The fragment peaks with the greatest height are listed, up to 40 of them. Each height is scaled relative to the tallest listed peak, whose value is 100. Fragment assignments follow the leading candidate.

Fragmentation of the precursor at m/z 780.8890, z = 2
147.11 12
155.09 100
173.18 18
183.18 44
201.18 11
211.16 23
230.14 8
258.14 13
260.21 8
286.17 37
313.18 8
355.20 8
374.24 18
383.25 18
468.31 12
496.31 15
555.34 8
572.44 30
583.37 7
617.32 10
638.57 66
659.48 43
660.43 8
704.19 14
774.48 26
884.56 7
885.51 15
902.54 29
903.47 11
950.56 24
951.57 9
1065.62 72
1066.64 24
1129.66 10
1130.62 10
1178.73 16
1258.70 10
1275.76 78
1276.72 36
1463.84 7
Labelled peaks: y1 (147.11), y2 (260.21), y3 (374.24), y5 (572.44), y6 (659.48), y7 (774.48), y8 (902.54), y9 (1065.62), y10 (1178.73), y11 (1275.76), y11^2 (638.57), y12^2 (704.19), y13 (1463.84), b2 (155.09), b3 (286.17), b4 (383.25), b5 (496.31), y5-NH3 (555.34), y11-NH3 (1258.70), a3 (258.14), a4 (355.20), a5 (468.31), y8-NH3 or b8-NH3 (885.51), y6 M+1 (660.43), y8 M+1 (903.47), y9 M+1 (1066.64), y11 M+1 (1276.72)
Likeliest peptide: PGMPIYQDSPTNLK [99%]
PTMs: none
Elemental formula: C69H109N17O22S
Theoretical neutral mass: 1559.7654 Da
Precursor mass error: -1.2 ppm
Share of listed intensity explained: 80%
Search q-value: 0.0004
Taxon: Ruminiclostridium cellulolyticum
Neutral mass: 1559.763 Da
Residues the ladder does not order: P10-T11

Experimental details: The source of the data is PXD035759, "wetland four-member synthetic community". Experimental condition: organism: Ruminiclostridium cellulolyticum + Desulfovibrio vulgaris + Methanospirillum hungatei + Methanosaeta concilii; strain: H10 + Hildenborough + JF-1 + GP6; material: cells (quad-culture cell pellet); medium: modified VM medium with 10 g/L cellulose. The protease used was trypsin. Acquisition: HCD on LTQ Orbitrap Elite. Fragment masses are of low resolution, good to about 0.5 m/z.